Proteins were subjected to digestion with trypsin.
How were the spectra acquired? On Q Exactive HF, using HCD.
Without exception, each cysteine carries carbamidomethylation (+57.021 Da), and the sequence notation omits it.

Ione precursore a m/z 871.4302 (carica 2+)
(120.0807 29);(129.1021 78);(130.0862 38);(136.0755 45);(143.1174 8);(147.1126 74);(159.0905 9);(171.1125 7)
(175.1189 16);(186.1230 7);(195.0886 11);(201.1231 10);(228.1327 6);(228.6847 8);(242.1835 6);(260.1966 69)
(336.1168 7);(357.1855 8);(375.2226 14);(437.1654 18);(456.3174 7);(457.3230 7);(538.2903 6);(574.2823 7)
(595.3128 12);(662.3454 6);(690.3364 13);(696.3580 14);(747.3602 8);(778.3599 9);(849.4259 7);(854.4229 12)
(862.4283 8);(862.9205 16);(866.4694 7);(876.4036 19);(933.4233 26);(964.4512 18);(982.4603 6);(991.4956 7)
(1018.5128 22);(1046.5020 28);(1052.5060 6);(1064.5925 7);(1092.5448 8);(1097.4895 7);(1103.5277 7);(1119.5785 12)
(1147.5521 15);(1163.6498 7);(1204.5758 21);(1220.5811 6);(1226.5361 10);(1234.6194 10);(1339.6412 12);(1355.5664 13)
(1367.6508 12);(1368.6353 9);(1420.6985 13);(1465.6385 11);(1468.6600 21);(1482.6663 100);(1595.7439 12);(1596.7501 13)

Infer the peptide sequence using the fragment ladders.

The precursor at m/z 871.4302 with charge 2+ has a neutral mass of 1740.846 Da.

For the y series, read from the C-terminus and start from water plus a proton (19.018):
y1 147.1126: +128.0948 = K
y2 260.1966: +113.0840 = L/I
y3 375.2226: +115.0260 = D
y4 538.2903: +163.0677 = Y
y5 595.3128: +57.0225 = G
y6 696.3580: +101.0452 = T
y8 866.4694: +170.1114 = a gap consistent with A + V, or G + L/I
Step from the last y ion to MH+: 875.38 = a stretch that the mass alone does not identify

Stepping through the b ions from the N-terminus, beginning from a proton (1.007):
b ion 357.1855: +356.1782 = a stretch that the mass alone does not identify
b ion 690.3364: +333.1509 = a gap consistent with F + W
b ion 747.3602: +57.0238 = G
b ion 876.4036: +129.0434 = E
b ion 933.4233: +57.0197 = G
b ion 1046.5020: +113.0787 = L/I
b ion 1147.5521: +101.0501 = T
b ion 1204.5758: +57.0237 = G
b ion 1367.6508: +163.0750 = Y
b ion 1482.6663: +115.0155 = D
b ion 1595.7439: +113.0776 = L/I
From the last b ion to the whole peptide (MH+ - H2O): 128.10 = K

That gives [356.1782][333.1509]GEGLTGYDLK; these steps do not settle the rest. Read L as L or I.

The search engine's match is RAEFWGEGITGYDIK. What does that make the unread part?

356.1782: RAE, 356.181 by calculation
333.1509: FW, 333.148 by calculation
Whole peptide: calculated 1740.847 Da, measured 1740.846.

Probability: 99%
Peaks accounted for:
m/z 147.1126: y1
m/z 260.1966: y2
m/z 375.2226: y3
m/z 538.2903: y4
m/z 595.3128: y5
m/z 696.3580: y6
m/z 866.4694: y8
m/z 357.1855: b3
m/z 690.3364: b5
m/z 747.3602: b6
m/z 876.4036: b7
m/z 933.4233: b8
m/z 1046.5020: b9
m/z 1147.5521: b10
m/z 574.2823: b10²⁺
m/z 1204.5758: b11
m/z 1367.6508: b12
m/z 1482.6663: b13
m/z 1595.7439: b14
m/z 129.1021: y1-H2O
m/z 130.0862: y1-NH3
m/z 849.4259: y8-NH3
m/z 1220.5811: y11-H2O
m/z 1368.6353: y12-NH3
m/z 1465.6385: b13-NH3
m/z 662.3454: a5
m/z 1018.5128: a9
m/z 1339.6412: a12
m/z 862.4283: p-H2O²⁺
m/z 862.9205: p-NH3²⁺
m/z 143.1174: internal GI-CO
m/z 171.1125: internal GI
m/z 336.1168: internal GYD
m/z 437.1654: internal TGYD
m/z 120.0807: immonium F
m/z 136.0755: immonium Y
m/z 159.0905: immonium W
m/z 1596.7501: b14 M+1